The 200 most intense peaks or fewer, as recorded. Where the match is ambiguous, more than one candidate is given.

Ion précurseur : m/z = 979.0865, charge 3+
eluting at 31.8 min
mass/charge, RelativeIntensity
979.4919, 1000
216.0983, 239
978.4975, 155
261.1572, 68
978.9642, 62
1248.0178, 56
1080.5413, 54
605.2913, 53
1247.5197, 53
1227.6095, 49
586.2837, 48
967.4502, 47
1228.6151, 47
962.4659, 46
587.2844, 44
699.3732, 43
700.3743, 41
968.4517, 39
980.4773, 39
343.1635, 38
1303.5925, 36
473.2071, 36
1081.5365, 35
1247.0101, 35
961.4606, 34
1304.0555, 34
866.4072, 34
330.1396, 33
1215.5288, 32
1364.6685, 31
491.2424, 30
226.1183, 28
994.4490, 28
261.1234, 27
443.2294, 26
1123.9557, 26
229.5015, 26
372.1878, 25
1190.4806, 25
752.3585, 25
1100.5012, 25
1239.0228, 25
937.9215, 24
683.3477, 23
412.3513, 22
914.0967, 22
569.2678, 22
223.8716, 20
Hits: {"NTNLNDEM[+15.9949]DSEYEHFLTNFNTENK": 0.99}
Mods: oxidation on M8; Calculated mass: 2934.2250 Da; Error: +4.3 ppm; Matched intensity: 36%; Bond coverage: 13 of 23; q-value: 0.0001
Ions assigned: 216.0983: b2; 261.1572: y2; 330.1396: b3; 343.1635: int(LND); 372.1878: y3-H2O; 443.2294: b4; 491.2424: y4; 605.2913: y5; 752.3585: y6; 866.4072: y7; 967.4502: y8; 968.4517: y8 iso1; 994.4490: y16^2; 1080.5413: y9; 1081.5365: y9 iso1; 1123.9557: y18-NH3^2; 1227.6095: y10; 1228.6151: y10 iso1; 1247.0101: y20^2; 1247.5197: y20^2 iso1; 1248.0178: y20^2 iso2; 1364.6685: y11

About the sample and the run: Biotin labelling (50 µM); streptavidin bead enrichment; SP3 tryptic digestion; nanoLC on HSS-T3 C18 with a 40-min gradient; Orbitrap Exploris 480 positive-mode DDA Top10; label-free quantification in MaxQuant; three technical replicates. Recorded for this sample: organism: Plasmodium falciparum; strain: NF54; extract: streptavidin pull-down of biotinylated proteins; method: nanoLC-MS/MS Orbitrap Exploris 480 DDA positive mode. The proteins underwent trypsin digestion. Which fragmentation method? HCD.